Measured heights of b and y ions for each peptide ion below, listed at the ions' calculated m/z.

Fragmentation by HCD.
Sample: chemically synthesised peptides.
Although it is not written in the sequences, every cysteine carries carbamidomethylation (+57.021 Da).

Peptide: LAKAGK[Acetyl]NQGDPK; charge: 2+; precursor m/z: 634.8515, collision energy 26
[147.113, 20] <y1>|[185.128, 20] <b2>|[244.166, 1000] <y2>|[313.223, 30] <b3>
[384.261, 60] <b4>|[416.214, 20] <y4>|[542.791, 170] <y10++>|[578.309, 70] <y11++>
[611.388, 30] <b6>|[658.315, 30] <y6>|[725.430, 10] <b7>|[828.421, 10] <y7>
[853.489, 20] <b8>|[885.442, 110] <y8>|[956.480, 140] <y9>|[1025.537, 900] <b10>
[1084.575, 20] <y10>

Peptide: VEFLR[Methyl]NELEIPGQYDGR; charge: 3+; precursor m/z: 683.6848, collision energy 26
[229.118, 70] <b2>|[232.140, 100] <y2>|[347.167, 30] <y3>|[376.187, 10] <b3>
[396.685, 800] <y7++>|[451.740, 40] <b7++>|[453.227, 80] <y8++>|[508.282, 60] <b8++>
[510.231, 50] <y4>|[572.803, 200] <b9++>|[629.346, 30] <b10++>|[638.289, 30] <y5>
[695.311, 120] <y6>|[773.430, 10] <b6>|[792.363, 1000] <y7>|[902.473, 50] <b7>
[905.448, 40] <y8>|[910.968, 80] <y15++>|[975.489, 10] <y16++>|[1015.557, 50] <b8>
[1034.490, 40] <y9>|[1144.600, 430] <b9>|[1257.684, 270] <b10>

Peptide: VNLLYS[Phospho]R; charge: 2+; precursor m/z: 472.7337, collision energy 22
[175.119, 40] <y1>|[214.119, 1000] <b2>|[327.203, 440] <b3>|[342.117, 60] <y2>
[366.178, 50] <y5++>|[423.199, 60] <y6++>|[440.287, 80] <b4>|[505.181, 290] <y3>
[618.265, 470] <y4>|[731.349, 680] <y5>|[845.392, 310] <y6>

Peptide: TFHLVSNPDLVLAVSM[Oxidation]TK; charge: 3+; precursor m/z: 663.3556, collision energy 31
[147.113, 60] <y1>|[248.160, 110] <y2>|[383.212, 40] <y7++>|[386.182, 160] <b3>
[395.196, 170] <y3>|[400.208, 20] <b7++>|[448.735, 50] <b8++>|[482.228, 440] <y4>
[499.266, 220] <b4>|[506.248, 560] <b9++>|[562.790, 360] <b10++>|[581.296, 640] <y5>
[598.335, 330] <b5>|[612.325, 200] <b11++>|[652.333, 970] <y6>|[668.867, 50] <b12++>
[685.367, 150] <b6>|[704.385, 20] <b13++>|[765.417, 1000] <y7>|[799.410, 510] <b7>
[864.486, 260] <y8>|[896.462, 10] <b8>|[977.570, 70] <y9>|[1011.489, 720] <b9>
[1092.597, 20] <y10>|[1124.573, 400] <b10>|[1223.642, 150] <b11>